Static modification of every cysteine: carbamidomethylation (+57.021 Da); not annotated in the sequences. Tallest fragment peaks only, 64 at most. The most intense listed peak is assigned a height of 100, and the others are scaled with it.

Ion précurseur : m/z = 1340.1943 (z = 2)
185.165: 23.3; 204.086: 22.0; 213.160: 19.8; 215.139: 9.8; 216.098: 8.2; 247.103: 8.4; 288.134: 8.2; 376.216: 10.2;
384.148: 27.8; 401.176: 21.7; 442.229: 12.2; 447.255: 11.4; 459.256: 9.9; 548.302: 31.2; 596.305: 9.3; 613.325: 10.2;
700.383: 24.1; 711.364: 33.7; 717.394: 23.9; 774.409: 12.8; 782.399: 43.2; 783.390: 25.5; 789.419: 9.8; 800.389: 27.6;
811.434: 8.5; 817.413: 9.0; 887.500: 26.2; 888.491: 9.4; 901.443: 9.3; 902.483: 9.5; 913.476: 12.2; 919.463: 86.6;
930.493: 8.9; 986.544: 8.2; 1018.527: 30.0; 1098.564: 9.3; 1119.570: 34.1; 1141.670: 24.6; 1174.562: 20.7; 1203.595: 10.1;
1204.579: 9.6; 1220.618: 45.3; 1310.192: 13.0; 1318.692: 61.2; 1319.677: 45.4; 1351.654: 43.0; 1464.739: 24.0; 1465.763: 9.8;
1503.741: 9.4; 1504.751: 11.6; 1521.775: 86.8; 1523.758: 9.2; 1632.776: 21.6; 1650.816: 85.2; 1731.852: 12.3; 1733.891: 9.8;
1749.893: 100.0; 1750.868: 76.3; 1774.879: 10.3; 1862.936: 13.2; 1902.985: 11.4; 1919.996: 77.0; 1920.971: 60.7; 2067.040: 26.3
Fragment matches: none
Potential peptides: no confident match
Precursor neutral mass: 2678.374 Da

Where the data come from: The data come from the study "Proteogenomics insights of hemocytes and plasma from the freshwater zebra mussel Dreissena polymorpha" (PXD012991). Source organism: Dreissena polymorpha. Digestion protease: trypsin. MS used: Q Exactive.